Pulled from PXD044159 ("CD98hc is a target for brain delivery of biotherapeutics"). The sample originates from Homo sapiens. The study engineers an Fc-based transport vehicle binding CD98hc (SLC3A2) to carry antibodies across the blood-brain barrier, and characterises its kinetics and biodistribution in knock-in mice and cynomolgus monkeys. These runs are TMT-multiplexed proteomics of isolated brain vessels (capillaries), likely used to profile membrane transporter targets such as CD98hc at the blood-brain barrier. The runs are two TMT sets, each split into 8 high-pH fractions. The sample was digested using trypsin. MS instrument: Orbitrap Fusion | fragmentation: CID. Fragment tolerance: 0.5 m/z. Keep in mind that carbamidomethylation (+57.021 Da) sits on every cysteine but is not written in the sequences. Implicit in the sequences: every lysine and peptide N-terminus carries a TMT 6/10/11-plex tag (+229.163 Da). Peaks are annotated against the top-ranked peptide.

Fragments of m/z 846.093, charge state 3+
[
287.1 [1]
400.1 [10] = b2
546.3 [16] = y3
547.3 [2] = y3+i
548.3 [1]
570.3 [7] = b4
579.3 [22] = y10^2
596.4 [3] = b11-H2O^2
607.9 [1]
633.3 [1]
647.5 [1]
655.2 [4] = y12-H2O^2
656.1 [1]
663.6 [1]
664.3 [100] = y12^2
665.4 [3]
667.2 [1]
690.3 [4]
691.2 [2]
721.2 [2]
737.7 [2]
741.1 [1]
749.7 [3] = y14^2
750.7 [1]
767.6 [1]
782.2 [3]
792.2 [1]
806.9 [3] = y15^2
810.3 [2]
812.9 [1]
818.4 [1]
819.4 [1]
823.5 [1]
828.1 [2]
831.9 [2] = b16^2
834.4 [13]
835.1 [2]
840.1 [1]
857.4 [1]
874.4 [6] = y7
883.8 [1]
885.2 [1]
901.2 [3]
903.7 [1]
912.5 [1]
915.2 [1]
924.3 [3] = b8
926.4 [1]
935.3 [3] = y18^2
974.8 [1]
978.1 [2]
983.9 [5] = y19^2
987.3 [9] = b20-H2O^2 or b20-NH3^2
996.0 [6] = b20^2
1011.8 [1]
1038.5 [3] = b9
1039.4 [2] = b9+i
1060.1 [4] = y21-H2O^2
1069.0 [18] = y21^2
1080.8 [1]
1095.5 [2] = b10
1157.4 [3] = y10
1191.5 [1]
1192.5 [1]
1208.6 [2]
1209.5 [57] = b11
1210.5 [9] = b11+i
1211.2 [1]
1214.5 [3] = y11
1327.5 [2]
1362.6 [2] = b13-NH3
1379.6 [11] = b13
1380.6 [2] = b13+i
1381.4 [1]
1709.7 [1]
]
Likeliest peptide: GLP[Oxidation]GPP[Oxidation]GSNGNP[Oxidation]GP[Oxidation]P[Oxidation]GPSGSP[Oxidation]GK
Confidence: 70%
Could also be: -
Neutral mass: 2535.257 Da